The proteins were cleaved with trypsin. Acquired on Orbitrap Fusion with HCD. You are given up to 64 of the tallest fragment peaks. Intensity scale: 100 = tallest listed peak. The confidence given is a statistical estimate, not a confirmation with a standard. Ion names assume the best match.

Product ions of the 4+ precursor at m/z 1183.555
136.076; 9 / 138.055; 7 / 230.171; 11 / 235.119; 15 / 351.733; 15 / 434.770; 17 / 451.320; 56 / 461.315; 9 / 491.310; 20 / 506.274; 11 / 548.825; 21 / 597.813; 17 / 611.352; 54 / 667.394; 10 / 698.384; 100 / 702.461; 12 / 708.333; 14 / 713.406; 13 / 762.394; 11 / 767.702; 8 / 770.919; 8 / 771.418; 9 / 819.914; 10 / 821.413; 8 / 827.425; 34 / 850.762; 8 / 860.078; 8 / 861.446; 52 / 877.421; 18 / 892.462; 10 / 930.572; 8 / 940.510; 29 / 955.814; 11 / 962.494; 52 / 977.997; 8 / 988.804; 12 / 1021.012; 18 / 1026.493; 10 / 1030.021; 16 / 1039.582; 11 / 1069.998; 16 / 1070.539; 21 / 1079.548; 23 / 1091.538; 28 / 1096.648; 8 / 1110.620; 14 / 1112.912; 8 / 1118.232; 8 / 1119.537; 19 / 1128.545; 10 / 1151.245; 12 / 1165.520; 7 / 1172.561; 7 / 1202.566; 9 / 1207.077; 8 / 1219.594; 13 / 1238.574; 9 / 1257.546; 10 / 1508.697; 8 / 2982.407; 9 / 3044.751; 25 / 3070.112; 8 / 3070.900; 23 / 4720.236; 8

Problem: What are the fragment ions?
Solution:
ion	m/z
imm(Y)	136.076
internal-PH	235.119
b3(2+)	351.733
b5-98(2+)	434.770
y1	451.320
b6-98(2+)	491.310
internal-PHSAI	506.274
b7-98(2+)	548.825
b7(2+)	597.813
y2	611.352
y3	698.384
b3	702.461
b10-98(2+)	713.406
b10(2+)	762.394
b11-98(2+)	770.919
b11-98(2+)+i	771.418
b11(2+)	819.914
y4	861.446
b12(2+)	877.421
b13-98(2+)	892.462
y5	962.494
b15-18(2+)	1026.493
b16-98(2+)	1030.021
b16-18(2+)	1069.998
b17-98(2+)	1079.548
y6	1091.538
b7-98	1096.648
b17-18(2+)	1119.537
b17(2+)	1128.545
y7-17	1202.566
y7	1219.594
y19(2+)	1238.574
y10	1508.697

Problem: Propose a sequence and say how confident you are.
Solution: (+304.21)-IRQPS(+79.97)IDLTDDDQTSSVPHSAISDIM(+15.99)SSDQETYSC(+57.02)K(+304.21)
Confidence in the match: confident
Could also be: none in contention

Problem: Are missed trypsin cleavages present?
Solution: Missed cleavages: 1; C-terminal to R2.

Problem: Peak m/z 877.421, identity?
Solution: m/z 877.421 is identified as b12(2+), representing the first 12 residues (IRQPSIDLTDDD), charge 2+.

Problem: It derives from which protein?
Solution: Centrosomal protein of 170 kDa (Cep170, Q6A065), residues 1004 to 1039.

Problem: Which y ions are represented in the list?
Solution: y1, y2, y3, y4, y5, y6, y7, y10 and y19.